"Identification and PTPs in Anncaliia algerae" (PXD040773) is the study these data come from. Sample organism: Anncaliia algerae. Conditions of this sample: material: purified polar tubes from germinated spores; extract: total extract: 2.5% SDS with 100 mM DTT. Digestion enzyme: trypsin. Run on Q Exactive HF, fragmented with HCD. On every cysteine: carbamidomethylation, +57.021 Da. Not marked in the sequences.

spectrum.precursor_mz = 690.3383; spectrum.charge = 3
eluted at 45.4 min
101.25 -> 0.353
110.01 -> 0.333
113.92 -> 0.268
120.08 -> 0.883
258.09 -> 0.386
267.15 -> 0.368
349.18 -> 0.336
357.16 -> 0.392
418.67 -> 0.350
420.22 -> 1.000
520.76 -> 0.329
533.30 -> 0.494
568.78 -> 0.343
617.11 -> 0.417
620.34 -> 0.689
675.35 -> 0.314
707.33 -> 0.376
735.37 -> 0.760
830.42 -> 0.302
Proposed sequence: AAAPCVLFFDELDSIASSR (prob. 90%)
Modified residues: only the fixed ones | Chemical formula: C91H141N23O30S | Precursor mass error: -0.2 ppm | Intensity explained: 60% | Bond coverage: 6 of 18 | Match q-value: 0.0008 | Source protein: Transitional endoplasmic reticulum ATPase (H312_01968, A0A059F104) | Location: 571-589 | Measured neutral mass: 2067.993 Da
Matched peaks:
imm F: 120.08
internal-PC: 258.09
y5^2+: 267.15
y3: 349.18
y4: 420.22
y5: 533.30
y6: 620.34
y7: 735.37
b8: 830.42